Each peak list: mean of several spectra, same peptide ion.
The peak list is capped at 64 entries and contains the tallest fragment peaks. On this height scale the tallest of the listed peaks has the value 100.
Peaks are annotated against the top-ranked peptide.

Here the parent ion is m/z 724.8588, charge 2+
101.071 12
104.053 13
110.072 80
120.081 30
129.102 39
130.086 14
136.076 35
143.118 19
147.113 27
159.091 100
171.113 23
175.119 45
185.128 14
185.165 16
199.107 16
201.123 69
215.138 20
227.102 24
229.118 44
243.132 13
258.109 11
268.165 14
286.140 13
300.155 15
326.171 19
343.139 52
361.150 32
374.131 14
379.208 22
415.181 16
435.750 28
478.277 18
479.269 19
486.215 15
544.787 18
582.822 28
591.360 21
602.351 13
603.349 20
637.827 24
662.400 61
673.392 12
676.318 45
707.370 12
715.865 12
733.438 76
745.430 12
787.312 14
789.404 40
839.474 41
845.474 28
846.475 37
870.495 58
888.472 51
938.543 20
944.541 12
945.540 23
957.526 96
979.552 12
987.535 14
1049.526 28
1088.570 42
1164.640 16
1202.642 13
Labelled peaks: 104.05 Imm-M | 110.07 Imm-H | 120.08 Imm-F | 159.09 Imm-W | 175.12 y(1) | 185.13 int(AL) | 343.14 b(3)-H2O | 361.15 b(3) | 379.21 y(3) | 435.75 y(8)²⁺ | 478.28 y(4) | 479.27 y(9)²⁺ | 544.79 y(10)²⁺ | 591.36 y(5) | 662.40 y(6) | 733.44 y(7) | 787.31 b(7) | 870.50 y(8) | 957.53 y(9) | 1088.57 y(10)
Possible sequences:
* SSWMSHAALVFGR (very high, 99%)
Modified residues: none; Formula: C65H97N19O17S; Calculated monoisotopic mass: 1447.7031 Da; Protein match: Uncharacterized tRNA/rRNA methyltransferase LasT (lasT, P37005); Taxon: Escherichia coli; Order taken from the database: S1-W3, F11-G12

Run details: The sample was sourced from Escherichia coli. Which fragmentation method? HCD.